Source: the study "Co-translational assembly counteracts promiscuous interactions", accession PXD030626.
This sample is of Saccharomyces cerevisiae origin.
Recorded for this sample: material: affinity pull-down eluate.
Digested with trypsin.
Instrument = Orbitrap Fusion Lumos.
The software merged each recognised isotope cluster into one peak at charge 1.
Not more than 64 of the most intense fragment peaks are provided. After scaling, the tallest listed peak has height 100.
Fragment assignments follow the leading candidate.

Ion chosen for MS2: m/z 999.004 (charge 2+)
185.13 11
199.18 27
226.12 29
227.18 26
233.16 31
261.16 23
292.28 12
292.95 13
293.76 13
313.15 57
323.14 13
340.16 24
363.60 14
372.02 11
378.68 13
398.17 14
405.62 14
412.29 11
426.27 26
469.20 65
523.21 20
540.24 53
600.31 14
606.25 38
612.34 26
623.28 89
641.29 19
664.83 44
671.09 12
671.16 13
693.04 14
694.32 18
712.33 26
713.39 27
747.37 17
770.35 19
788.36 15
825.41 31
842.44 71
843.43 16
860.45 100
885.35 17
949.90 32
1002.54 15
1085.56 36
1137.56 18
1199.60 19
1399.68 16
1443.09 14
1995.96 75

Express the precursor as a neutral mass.
First m/z − 1.00728, then × 2: 1995.993 Da.

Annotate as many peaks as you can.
[(313.15, "y2 +FF"), (1137.56, "y10"), (227.18, "b2 +LL"), (426.27, "b4 +AQ"), (612.34, "b6 +GE"), (713.39, "b7 +T"), (860.45, "b8 +F"), (1085.56, "b10 +PQ"), (1199.60, "b11 +N"), (1399.68, "b13 +EA"), (842.44, "b8-H2O"), (843.43, "b8-NH3"), (199.18, "a2"), (340.16, "internal-PQN"), (469.20, "internal-PQNE"), (540.24, "internal-PQNEA"), (641.29, "internal-PQNEAT")]

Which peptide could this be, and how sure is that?
LLAQGETFPQNEATALFF (prob. 99%)